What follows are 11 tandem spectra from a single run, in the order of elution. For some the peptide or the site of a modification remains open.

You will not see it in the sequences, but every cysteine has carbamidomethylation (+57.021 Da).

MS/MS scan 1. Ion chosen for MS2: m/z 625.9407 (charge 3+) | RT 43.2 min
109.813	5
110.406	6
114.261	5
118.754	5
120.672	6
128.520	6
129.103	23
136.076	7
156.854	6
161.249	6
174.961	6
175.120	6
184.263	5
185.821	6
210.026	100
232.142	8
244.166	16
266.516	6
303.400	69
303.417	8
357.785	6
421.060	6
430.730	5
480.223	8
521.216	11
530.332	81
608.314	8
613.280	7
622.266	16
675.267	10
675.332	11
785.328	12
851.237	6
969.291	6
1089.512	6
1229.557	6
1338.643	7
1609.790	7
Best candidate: KQCVKDGNCYTCEGR at M+1
Probability: 0.90
Peak assignments:
136.076 → imm(Y)
175.120 → y1
232.142 → y2
521.216 → y4
622.266 → y5
785.328 → y6

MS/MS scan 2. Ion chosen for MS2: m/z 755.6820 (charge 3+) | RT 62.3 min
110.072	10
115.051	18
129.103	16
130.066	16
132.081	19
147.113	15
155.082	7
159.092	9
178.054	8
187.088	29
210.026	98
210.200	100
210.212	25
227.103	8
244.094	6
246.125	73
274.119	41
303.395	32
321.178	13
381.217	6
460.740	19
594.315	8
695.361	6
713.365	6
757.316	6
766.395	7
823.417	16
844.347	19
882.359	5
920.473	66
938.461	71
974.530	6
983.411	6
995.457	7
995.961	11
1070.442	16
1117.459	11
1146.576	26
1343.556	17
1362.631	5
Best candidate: SWSTSSQHTDPEPGATSSVSSK at M+2
Probability: 0.90
Peak assignments:
110.072 → imm(H)
129.103 → y1-H2O
147.113 → y1
159.092 → imm(W)
246.125 → a2
274.119 → b2
321.178 → y3
460.740 → y10^2
594.315 → y6
695.361 → y7
766.395 → y8
823.417 → y9
920.473 → y10
995.457 → y20^2
995.961 → y20^2 13C
1117.459 → b10
1146.576 → y12
1343.556 → b12

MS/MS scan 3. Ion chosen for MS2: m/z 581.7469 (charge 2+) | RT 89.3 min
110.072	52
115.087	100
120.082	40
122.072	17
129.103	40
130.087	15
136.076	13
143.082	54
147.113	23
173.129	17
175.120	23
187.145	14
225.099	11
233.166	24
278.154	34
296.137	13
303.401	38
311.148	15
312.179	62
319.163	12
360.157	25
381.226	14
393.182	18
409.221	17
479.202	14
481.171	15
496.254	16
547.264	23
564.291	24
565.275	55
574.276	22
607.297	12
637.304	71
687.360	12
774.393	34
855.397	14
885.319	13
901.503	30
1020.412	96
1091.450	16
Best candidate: AAGNDN(-nh3)PFDMK
Probability: 0.40
Close rivals: AAGN(-nh3)DNPFDMK (prob. 0.30)
The fragments leave the site open.
Peak assignments under the best match:
115.087 → a2
120.082 → imm(F)
129.103 → y1-H2O
130.087 → y1-NH3
143.082 → b2
147.113 → y1
278.154 → y2
296.137 → b4-H2O
360.157 → internal-PFD
393.182 → y3
637.304 → y5
1020.412 → y9
1091.450 → y10

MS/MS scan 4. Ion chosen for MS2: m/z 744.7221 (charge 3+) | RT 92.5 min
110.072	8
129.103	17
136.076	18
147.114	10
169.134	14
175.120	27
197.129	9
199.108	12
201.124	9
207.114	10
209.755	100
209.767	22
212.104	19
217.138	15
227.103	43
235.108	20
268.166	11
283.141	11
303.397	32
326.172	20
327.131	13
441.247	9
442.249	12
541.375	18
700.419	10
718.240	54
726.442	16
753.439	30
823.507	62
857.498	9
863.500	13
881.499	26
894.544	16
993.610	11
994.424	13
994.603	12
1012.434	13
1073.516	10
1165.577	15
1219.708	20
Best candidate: QEAGATGPNDAPEVAPNAPLLAK at M+1
Probability: 0.90
Peak assignments:
129.103 → y1-H2O
147.114 → y1
201.124 → y2-NH3
268.166 → internal-VAP
283.141 → internal-APN
326.172 → internal-PEV
327.131 → internal-PND
541.375 → y5
823.507 → y8
894.544 → y9
993.610 → y10
994.424 → b11-H2O
1012.434 → b11
1219.708 → y12

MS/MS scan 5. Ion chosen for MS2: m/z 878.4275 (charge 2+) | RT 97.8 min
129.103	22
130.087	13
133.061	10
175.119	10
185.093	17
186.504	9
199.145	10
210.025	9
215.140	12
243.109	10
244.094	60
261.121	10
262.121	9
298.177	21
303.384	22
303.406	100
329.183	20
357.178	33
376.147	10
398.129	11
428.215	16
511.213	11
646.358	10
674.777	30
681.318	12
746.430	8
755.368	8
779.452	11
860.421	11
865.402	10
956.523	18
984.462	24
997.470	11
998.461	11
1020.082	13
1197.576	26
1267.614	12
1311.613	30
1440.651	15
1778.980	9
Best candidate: TTLENGGVTTTGILDQN + a sodium ion in place of a proton (+21.982 Da) (site open)
Probability: 0.90
Peak assignments:
133.061 → y1
185.093 → b2-H2O
243.109 → y2-H2O
244.094 → y2-NH3
261.121 → y2
298.177 → b3-H2O
357.178 → internal-LEN
398.129 → y3
511.213 → y4
681.318 → y6
865.402 → y8-H2O
984.462 → y9
1197.576 → y12
1311.613 → y13
1440.651 → y14

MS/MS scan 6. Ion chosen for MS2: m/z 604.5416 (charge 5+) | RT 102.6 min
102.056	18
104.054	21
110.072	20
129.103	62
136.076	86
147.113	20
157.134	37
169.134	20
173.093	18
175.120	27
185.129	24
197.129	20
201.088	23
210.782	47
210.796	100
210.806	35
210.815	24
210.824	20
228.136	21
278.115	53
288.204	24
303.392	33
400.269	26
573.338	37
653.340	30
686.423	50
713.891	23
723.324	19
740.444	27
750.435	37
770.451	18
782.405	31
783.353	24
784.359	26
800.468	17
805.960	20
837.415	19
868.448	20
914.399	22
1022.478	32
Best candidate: KALNTELKPVYLEVINESPQHNVPKR at M+2
Probability: 0.60
Peak assignments:
102.056 → imm(E)
110.072 → imm(H)
136.076 → imm(Y)
175.120 → y1
400.269 → y3
653.340 → y11^2
750.435 → y6
770.451 → b7

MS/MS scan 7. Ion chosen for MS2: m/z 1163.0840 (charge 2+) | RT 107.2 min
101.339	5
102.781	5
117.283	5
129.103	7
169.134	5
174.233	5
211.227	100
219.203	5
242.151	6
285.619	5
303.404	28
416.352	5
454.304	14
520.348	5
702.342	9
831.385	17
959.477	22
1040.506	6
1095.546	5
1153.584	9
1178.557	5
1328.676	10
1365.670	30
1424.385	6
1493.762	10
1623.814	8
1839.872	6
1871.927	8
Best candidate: IKYCHEKPDLMNYFNVPR at M+1
Probability: 0.90
Peak assignments:
702.342 → b5
831.385 → b6
959.477 → b7
1040.506 → y8
1153.584 → y9
1365.670 → y11
1493.762 → y12
1839.872 → b14

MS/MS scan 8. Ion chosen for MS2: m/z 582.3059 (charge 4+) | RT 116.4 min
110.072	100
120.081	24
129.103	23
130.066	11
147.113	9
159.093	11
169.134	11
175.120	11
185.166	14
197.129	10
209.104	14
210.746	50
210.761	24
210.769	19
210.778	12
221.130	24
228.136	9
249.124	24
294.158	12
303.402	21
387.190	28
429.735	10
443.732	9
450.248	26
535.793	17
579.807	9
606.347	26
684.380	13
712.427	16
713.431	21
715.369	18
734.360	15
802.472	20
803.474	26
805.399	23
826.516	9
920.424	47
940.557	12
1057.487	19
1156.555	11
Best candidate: HAIQHADIIAVVHDASNAWTR at M+1
Probability: 0.99
Peak assignments:
110.072 → imm(H)
159.093 → imm(W)
175.120 → y1
209.104 → b2
294.158 → b5^2
387.190 → b7^2
443.732 → b8^2
450.248 → b4
535.793 → b10^2
734.360 → y6
805.399 → y7
920.424 → y8
1057.487 → y9
1156.555 → y10

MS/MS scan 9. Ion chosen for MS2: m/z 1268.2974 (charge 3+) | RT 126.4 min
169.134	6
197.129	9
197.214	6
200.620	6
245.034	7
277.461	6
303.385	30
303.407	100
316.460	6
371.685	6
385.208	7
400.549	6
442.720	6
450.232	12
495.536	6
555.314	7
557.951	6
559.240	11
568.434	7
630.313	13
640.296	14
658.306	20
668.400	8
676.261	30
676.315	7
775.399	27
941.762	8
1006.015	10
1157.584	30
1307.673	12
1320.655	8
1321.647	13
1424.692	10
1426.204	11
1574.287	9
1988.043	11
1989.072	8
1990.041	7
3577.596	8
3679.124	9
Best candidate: DSGLEGVPVVPETSGPAPEGFQSQKPGLLSYAEICGK at M+2
Probability: 0.20
Close rivals: DSGLEGVPVVPETSGPAPEGFQSQ(deam)KPGLLSYAEICGK at M+1 (prob. 0.20); DSGLEGVPVVPETSGPAPEGFQ(deam)SQKPGLLSYAEICGK at M+1 (prob. 0.15)
Either deamidation, or the instrument picked a heavier isotope.
Peak assignments under the best match:
559.240 → b6
630.313 → a7
640.296 → b7-H2O
658.306 → b7
1307.673 → y12
1424.692 → b15

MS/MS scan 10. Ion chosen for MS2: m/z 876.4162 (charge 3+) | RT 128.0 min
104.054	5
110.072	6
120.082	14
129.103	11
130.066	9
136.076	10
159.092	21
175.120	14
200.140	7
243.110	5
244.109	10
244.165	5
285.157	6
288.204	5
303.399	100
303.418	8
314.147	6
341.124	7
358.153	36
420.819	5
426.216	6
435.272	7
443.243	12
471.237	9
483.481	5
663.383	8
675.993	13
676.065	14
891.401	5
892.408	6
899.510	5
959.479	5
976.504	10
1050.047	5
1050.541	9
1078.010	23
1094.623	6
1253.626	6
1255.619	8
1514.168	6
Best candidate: WGNLPVDEAENFGHCHVVEFLR at M+2
Probability: 0.85
Peak assignments:
110.072 → imm(H)
120.082 → imm(F)
159.092 → imm(W)
175.120 → y1
244.109 → b2
285.157 → internal-GNL
288.204 → y2
341.124 → b3-NH3
358.153 → b3
435.272 → y3
443.243 → a4
471.237 → b4
663.383 → y5
899.510 → y7
1078.010 → y18^2
1253.626 → y10

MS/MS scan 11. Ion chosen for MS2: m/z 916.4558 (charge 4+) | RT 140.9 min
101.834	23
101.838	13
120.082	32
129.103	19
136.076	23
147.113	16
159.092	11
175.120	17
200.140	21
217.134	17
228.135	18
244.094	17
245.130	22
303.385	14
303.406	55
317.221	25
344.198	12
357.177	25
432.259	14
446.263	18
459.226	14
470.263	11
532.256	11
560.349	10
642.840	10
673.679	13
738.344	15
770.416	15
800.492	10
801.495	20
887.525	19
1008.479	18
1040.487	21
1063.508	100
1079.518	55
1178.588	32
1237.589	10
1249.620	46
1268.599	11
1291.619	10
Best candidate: NIAQLTHDDAVAPFVDSYLGELDIPLDMCSGKR at M+2
Probability: 0.90
Peak assignments:
120.082 → imm(F)
136.076 → imm(Y)
175.120 → y1
200.140 → a2
217.134 → internal-PF-CO
228.135 → b2
245.130 → internal-PF
344.198 → internal-PFV
357.177 → internal-DAVA
459.226 → internal-PFVD
532.256 → y9^2
738.344 → y6
1008.479 → b9
1063.508 → y9
1079.518 → b10
1178.588 → b11
1249.620 → b12
1291.619 → y11

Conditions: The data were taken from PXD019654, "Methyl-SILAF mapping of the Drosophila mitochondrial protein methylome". Sampled organism(s): Drosophila melanogaster. The study maps mitochondrial protein methylation in Drosophila larvae using stable isotope labelling of amino acids in flies (methyl-SILAF) on holidic food. These runs appear to test whether folate species contribute methyl groups to proteins: larvae were fed heavy-labelled serine and total lysates were compared with a background run. The enzyme used for digestion was trypsin. Fragmentation technique: HCD.